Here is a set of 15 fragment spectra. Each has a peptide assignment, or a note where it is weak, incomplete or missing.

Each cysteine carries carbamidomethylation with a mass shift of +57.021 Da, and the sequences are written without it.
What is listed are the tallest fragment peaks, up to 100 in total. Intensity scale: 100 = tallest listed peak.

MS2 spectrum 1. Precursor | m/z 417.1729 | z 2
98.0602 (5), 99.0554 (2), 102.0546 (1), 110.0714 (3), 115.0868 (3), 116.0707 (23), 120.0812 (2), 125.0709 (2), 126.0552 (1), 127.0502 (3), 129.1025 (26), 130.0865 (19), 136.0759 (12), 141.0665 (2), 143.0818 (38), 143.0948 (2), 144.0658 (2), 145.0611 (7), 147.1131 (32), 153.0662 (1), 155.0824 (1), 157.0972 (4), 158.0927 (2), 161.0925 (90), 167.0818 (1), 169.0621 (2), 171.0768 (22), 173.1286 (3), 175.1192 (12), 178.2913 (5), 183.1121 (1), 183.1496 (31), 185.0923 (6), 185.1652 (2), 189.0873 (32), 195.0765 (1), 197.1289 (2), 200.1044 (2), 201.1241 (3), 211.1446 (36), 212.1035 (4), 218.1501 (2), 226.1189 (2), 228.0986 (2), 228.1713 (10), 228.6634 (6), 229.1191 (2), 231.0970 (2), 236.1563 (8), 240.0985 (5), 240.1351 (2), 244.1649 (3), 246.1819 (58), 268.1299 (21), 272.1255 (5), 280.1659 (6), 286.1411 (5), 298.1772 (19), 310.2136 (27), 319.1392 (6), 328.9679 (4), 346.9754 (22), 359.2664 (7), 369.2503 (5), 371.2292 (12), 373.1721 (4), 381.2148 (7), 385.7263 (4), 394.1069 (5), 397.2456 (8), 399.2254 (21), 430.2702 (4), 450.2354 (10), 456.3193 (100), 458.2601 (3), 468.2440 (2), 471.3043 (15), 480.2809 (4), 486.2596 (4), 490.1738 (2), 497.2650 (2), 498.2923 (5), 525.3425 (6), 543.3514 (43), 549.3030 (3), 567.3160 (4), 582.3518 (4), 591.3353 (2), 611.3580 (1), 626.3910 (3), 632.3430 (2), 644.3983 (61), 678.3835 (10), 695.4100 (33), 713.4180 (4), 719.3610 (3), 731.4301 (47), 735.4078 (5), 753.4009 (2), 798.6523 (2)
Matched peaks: none
Likeliest peptide: none found

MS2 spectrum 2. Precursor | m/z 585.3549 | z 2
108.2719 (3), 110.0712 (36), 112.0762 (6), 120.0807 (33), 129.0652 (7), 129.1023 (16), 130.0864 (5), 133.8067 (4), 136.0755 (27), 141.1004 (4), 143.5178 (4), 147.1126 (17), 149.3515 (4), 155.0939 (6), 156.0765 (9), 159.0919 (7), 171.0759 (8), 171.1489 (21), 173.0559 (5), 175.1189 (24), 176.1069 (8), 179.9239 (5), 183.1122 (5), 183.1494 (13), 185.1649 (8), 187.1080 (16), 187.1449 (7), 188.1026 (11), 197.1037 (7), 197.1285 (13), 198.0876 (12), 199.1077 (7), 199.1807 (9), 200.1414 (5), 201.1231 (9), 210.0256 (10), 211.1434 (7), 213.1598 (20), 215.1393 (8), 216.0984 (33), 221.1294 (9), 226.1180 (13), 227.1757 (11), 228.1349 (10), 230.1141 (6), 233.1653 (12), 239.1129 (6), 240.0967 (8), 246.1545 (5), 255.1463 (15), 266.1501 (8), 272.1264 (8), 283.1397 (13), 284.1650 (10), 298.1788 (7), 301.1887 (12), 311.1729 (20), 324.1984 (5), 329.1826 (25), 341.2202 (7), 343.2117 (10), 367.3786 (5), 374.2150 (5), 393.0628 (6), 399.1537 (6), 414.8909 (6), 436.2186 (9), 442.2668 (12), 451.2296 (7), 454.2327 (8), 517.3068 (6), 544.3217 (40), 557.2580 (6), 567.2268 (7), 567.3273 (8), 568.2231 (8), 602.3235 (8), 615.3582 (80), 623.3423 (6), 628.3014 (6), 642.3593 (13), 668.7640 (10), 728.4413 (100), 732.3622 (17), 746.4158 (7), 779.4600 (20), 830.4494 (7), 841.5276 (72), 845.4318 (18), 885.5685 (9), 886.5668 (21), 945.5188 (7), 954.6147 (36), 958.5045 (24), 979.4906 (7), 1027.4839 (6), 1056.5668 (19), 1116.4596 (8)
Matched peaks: 175.1189 y1 +R; 246.1545 y2 +A; 374.2150 y3 +Q; 544.3217 y5 +GL; 615.3582 y6 +A; 728.4413 y7 +I; 841.5276 y8 +L; 954.6147 y9 +L; 216.0984 b2 +NT; 329.1826 b3 +L; 442.2668 b4 +L; 198.0876 b2-H2O; 311.1729 b3-H2O; 779.4600 b8-NH3; 188.1026 a2; 301.1887 a3
Likeliest peptide: NTLLIAGLQAR
Probability correct: 0.98

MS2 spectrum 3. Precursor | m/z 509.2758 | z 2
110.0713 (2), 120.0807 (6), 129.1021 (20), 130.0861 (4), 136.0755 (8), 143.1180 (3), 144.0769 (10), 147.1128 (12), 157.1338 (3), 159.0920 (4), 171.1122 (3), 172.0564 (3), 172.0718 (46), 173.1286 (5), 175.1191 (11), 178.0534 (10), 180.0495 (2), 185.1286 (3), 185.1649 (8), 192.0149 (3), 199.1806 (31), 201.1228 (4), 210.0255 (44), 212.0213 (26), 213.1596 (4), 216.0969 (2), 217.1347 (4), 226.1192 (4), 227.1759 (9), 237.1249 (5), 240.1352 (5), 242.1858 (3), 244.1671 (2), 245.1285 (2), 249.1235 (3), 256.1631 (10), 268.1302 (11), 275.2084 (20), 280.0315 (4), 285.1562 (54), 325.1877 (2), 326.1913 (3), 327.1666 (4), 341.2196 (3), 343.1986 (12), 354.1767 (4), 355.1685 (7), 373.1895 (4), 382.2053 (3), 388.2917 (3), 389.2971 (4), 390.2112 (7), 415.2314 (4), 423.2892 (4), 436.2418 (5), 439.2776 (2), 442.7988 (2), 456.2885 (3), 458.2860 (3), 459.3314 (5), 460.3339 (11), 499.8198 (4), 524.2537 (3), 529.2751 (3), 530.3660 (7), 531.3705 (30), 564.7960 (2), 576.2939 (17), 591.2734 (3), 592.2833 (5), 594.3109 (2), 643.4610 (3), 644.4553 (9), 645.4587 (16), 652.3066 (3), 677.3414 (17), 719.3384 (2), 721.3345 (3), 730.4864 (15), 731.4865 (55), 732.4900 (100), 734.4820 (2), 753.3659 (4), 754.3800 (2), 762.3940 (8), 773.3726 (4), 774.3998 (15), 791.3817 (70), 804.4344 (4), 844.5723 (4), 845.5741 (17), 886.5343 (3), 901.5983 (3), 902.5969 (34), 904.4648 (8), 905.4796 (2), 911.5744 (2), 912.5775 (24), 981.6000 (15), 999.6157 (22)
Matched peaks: 175.1191 y1 +R; 390.2112 y3 +TN; 576.2939 y4 +W; 677.3414 y5 +T; 791.3817 y6 +N; 904.4648 y7 +L; 227.1759 b2 +LL; 341.2196 b3 +N; 773.3726 y6-H2O; 199.1806 a2; 159.0920 immonium W
Likeliest peptide: LLNTWTNR
Probability correct: 0.85

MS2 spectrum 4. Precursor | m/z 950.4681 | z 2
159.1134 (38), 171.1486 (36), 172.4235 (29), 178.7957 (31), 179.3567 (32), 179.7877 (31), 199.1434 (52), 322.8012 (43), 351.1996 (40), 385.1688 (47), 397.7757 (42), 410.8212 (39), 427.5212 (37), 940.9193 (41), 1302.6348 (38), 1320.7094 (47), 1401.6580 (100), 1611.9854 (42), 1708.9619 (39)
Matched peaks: none
Likeliest peptide: unidentified

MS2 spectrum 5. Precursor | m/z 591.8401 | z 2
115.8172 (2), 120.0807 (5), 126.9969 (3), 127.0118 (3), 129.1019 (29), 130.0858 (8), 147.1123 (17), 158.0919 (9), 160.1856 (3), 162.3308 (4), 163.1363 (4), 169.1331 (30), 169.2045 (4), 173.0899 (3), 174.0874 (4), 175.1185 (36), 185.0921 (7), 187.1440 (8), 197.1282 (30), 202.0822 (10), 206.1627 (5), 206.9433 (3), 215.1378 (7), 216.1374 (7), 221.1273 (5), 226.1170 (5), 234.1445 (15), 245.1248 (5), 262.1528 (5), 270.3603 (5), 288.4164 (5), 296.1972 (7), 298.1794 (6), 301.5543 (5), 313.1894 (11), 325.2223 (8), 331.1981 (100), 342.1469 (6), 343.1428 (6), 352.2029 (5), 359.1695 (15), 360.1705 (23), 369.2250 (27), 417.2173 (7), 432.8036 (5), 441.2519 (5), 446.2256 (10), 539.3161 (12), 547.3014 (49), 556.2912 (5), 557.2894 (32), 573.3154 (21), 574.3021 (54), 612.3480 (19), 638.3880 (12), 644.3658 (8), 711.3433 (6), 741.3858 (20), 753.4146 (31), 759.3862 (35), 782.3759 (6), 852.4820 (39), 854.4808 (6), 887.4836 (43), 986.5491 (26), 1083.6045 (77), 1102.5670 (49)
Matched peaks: 147.1123 y1 +K; 234.1445 y2 +S; 331.1981 y3 +P; 446.2256 y4 +D; 644.3658 y6 +VV; 759.3862 y7 +D; 887.4836 y8 +K; 986.5491 y9 +V; 1083.6045 y10 +P; 197.1282 b2 +VP; 296.1972 b3 +V; 539.3161 b5 +KD; 638.3880 b6 +V; 852.4820 b8 +VD; 129.1019 y1-H2O; 130.0858 y1-NH3; 216.1374 y2-H2O; 313.1894 y3-H2O; 741.3858 y7-H2O; 169.1331 a2; 185.0921 int PS; 325.2223 int PVK
Likeliest peptide: VPVKDVVDPSK
Probability correct: 0.99

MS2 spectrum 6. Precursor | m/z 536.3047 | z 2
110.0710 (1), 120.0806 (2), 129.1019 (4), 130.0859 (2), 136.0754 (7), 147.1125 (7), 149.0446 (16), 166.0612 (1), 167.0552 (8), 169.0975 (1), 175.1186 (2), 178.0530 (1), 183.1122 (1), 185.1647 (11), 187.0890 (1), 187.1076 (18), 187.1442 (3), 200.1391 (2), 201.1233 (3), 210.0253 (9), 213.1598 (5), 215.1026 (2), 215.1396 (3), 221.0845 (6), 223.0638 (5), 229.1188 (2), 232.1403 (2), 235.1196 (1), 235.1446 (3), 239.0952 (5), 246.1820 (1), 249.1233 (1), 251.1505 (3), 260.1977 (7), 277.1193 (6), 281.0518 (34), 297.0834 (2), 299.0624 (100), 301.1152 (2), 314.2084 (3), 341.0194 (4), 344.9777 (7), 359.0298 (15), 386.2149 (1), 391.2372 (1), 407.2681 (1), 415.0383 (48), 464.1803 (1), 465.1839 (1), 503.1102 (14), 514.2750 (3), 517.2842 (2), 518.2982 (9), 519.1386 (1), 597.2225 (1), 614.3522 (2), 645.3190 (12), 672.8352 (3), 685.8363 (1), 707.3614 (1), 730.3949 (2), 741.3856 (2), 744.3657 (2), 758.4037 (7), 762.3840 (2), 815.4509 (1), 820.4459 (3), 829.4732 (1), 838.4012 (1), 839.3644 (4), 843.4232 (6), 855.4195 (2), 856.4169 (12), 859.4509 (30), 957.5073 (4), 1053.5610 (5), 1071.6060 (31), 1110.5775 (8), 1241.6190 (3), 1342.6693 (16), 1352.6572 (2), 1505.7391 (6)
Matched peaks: 175.1186 y1 +R; 386.2149 y3 +NP; 514.2750 y4 +Q; 645.3190 y5 +M; 758.4037 y6 +I; 859.4509 y7 +T; 213.1598 b2 +VI; 314.2084 b3 +T; 249.1233 y4-NH3++; 741.3856 y6-NH3; 185.1647 a2; 1071.6060 p
Likeliest peptide: VITIMQNPR
Probability correct: 0.75

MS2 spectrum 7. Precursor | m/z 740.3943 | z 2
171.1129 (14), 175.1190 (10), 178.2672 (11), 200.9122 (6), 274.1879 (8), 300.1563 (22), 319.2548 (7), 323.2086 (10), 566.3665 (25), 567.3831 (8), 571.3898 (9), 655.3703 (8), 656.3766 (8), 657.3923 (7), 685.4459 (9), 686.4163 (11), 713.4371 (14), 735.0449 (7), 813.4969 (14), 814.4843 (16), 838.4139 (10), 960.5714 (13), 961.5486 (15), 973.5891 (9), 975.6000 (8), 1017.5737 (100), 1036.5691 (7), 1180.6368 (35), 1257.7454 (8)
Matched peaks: none
Likeliest peptide: unknown

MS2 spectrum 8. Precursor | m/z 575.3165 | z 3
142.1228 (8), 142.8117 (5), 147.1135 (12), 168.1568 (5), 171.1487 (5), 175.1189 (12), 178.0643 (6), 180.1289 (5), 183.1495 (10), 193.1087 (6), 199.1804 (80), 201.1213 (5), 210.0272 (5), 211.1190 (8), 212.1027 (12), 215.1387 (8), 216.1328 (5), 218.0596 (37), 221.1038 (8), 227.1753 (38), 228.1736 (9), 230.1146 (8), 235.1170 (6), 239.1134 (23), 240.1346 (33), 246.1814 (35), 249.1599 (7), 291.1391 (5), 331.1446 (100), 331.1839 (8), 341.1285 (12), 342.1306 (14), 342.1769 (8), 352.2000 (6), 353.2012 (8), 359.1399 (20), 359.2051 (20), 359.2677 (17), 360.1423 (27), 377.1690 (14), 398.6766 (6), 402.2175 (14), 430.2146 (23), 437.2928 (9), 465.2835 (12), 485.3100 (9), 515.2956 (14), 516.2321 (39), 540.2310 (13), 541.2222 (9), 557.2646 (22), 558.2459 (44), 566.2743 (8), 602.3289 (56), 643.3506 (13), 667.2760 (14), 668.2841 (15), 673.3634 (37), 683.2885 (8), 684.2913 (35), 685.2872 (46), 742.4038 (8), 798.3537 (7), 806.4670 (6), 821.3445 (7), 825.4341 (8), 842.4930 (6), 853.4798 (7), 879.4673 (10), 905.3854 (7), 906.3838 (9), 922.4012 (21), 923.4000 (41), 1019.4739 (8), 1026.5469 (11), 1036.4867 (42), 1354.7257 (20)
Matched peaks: none
Likeliest peptide: unassigned

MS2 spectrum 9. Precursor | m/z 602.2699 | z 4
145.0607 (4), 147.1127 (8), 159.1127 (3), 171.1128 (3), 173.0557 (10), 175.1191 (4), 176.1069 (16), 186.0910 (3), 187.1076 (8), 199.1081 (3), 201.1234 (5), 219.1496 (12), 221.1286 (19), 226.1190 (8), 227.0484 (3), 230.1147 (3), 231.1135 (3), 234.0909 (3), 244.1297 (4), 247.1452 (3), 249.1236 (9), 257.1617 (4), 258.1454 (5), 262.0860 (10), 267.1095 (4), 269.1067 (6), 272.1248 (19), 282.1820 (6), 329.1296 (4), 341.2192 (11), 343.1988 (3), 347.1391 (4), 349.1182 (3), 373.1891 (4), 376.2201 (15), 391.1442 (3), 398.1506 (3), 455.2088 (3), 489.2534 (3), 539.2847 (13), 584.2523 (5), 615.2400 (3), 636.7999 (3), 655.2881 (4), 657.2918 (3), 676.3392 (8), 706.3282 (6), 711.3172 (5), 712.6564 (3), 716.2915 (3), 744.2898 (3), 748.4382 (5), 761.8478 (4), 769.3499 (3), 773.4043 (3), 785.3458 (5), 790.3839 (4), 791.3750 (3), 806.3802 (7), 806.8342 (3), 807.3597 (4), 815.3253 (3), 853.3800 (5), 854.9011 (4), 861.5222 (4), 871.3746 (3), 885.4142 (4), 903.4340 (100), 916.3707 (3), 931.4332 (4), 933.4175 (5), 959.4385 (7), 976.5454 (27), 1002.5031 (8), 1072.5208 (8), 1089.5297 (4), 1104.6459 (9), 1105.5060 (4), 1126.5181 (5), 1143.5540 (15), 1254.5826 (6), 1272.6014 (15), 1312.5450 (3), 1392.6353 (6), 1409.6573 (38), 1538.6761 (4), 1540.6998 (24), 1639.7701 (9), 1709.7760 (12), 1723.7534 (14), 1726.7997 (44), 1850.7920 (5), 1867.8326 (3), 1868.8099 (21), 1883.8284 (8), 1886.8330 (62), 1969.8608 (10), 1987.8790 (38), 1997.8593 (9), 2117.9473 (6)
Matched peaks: none
Likeliest peptide: no confident match

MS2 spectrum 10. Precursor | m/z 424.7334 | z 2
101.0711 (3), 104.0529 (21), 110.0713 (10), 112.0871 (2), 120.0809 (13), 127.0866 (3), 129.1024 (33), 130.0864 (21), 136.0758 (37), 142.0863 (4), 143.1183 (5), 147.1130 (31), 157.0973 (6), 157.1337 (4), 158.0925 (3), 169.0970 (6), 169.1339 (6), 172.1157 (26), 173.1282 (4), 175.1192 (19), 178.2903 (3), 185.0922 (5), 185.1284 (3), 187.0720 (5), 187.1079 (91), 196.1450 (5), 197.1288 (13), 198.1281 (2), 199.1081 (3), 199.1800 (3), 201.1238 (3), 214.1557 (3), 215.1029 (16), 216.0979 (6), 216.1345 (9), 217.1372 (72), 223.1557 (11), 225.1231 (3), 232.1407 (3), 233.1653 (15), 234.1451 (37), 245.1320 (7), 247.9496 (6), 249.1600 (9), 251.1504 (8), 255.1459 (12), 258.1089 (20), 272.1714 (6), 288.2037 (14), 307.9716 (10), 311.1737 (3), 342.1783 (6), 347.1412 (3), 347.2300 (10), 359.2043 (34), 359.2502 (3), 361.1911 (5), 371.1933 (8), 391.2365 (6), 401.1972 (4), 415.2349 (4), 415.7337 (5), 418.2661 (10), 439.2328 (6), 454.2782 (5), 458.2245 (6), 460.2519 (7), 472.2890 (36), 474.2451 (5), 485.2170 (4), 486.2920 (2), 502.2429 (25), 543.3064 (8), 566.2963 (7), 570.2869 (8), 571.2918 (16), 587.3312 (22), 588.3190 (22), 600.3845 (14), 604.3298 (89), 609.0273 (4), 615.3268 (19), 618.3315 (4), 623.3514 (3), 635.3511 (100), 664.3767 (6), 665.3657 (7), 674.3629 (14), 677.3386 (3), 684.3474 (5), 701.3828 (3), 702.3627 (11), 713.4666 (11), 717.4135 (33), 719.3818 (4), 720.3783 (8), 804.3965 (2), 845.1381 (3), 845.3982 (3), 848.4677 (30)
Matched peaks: 147.1130 y1 +K; 234.1451 y2 +S; 347.2300 y3 +L; 418.2661 y4 +A; 604.3298 y6 +GE; 717.4135 y7 +L; 245.1320 b2 +ML; 615.3268 b6; 129.1024 y1-H2O; 130.0864 y1-NH3; 216.1345 y2-H2O; 201.1238 y4-NH3++; 684.3474 b7-H2O; 217.1372 a2; 258.1089 int GEA; 371.1933 int LGEA; 104.0529 immonium M
Likeliest peptide: MLGEALSK
Probability correct: 0.80

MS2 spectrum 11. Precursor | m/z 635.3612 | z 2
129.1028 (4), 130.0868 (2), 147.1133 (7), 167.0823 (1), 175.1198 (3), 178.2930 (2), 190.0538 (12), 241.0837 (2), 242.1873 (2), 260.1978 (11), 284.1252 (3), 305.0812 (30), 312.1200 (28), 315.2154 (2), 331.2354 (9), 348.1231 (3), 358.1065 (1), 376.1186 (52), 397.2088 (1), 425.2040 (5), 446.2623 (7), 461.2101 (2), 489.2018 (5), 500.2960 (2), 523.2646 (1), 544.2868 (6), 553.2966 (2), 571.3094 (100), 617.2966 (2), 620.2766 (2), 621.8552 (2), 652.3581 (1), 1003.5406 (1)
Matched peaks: none
Likeliest peptide: none found

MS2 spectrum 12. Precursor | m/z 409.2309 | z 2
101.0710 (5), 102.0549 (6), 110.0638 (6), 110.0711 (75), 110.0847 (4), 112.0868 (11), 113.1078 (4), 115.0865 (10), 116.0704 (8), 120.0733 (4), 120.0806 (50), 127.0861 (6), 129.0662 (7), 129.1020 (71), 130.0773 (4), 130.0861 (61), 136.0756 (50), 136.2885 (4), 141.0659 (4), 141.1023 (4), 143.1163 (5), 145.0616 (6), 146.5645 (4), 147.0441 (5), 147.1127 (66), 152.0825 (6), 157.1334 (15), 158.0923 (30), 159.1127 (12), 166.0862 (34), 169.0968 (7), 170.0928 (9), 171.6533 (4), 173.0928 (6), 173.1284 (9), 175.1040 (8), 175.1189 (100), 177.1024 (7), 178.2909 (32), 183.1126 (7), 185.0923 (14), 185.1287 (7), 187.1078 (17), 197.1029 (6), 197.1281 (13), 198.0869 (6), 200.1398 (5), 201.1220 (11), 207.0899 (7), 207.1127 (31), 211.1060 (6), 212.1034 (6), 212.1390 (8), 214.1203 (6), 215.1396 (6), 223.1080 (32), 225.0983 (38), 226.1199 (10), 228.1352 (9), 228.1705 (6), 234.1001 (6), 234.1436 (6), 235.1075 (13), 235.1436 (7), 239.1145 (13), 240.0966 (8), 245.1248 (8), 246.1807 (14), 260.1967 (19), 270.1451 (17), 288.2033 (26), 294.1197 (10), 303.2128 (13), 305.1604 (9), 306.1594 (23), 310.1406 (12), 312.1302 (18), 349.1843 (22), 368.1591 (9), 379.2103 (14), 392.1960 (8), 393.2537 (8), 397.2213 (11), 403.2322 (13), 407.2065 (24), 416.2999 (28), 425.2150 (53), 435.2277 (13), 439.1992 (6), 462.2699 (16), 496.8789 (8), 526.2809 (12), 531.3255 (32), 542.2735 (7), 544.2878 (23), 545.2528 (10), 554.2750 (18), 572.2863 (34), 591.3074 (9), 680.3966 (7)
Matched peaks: 147.1127 y1 +K; 246.1807 y2 +V; 393.2537 y3 +F; 680.3966 y6 +SSL; 225.0983 b2 +HS; 312.1302 b3 +S; 425.2150 b4 +L; 572.2863 b5 +F; 129.1020 y1-H2O; 130.0861 y1-NH3; 228.1705 y2-H2O; 207.0899 b2-H2O; 294.1197 b3-H2O; 407.2065 b4-H2O; 554.2750 b5-H2O; 197.1029 a2; 397.2213 a4; 544.2878 a5; 110.0711 immonium H; 120.0806 immonium F
Likeliest peptide: HSSLFVK
Probability correct: 0.90

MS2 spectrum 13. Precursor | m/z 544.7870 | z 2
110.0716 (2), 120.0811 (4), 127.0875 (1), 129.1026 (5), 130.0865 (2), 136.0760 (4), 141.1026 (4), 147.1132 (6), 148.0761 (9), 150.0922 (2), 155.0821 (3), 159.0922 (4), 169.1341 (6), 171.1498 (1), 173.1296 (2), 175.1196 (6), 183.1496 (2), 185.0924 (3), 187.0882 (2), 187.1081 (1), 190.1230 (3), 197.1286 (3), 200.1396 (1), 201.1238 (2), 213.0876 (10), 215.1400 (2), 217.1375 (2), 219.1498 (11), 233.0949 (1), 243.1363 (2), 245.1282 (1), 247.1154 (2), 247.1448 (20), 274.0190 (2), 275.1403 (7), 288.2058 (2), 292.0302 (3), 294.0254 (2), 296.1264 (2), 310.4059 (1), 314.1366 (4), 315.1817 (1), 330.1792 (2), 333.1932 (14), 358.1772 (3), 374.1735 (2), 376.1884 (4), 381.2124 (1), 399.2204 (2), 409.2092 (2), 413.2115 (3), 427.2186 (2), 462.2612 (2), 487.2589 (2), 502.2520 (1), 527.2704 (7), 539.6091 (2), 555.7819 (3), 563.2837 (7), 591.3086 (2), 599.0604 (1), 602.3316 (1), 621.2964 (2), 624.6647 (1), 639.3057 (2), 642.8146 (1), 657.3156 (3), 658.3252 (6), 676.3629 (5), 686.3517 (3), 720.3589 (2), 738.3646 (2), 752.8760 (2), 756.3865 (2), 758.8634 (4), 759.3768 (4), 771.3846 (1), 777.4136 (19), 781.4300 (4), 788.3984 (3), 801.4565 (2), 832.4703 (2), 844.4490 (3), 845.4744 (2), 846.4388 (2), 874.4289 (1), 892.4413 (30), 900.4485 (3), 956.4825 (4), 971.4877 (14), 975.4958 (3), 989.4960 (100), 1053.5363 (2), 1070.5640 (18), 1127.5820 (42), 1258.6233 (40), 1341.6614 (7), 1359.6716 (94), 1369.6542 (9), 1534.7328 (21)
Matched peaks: 147.1132 y1 +K; 333.1932 y2 +W; 563.2837 y4 +TE; 676.3629 y5 +I; 777.4136 y6 +T; 892.4413 y7 +D; 989.4960 y8 +P; 197.1286 b2 +VP; 756.3865 b7; 129.1026 y1-H2O; 130.0865 y1-NH3; 315.1817 y2-H2O; 874.4289 y7-H2O; 971.4877 y8-H2O; 738.3646 b7-H2O; 169.1341 a2; 296.1264 int PDT-H2O; 314.1366 int PDT; 427.2186 int PDTI; 159.0922 immonium W
Likeliest peptide: VPDTITEWK
Probability correct: 0.95

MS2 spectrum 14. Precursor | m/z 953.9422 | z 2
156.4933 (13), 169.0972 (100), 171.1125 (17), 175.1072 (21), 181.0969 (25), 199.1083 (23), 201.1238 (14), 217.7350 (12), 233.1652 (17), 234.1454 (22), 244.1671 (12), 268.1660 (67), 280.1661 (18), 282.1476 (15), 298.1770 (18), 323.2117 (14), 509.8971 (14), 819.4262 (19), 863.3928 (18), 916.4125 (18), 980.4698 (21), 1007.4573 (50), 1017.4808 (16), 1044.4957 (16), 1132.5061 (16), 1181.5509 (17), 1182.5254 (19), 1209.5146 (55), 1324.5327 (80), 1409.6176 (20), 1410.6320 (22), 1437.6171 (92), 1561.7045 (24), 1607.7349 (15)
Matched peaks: none
Likeliest peptide: no peptide assigned

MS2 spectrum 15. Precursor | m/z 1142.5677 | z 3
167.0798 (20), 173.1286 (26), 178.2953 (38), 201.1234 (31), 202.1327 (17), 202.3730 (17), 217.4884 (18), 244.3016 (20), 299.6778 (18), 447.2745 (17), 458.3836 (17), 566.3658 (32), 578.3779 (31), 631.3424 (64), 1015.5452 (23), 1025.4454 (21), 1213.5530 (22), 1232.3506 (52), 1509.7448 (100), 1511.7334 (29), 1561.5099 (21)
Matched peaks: none
Likeliest peptide: no peptide assigned

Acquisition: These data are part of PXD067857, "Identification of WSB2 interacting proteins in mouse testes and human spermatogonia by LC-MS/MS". Organisms in this study: Homo sapiens and Mus musculus. Proteolysis was carried out with trypsin. Measured on Orbitrap Fusion Lumos. Fragment peaks have been charge-reduced to 1+ wherever their charge could be determined.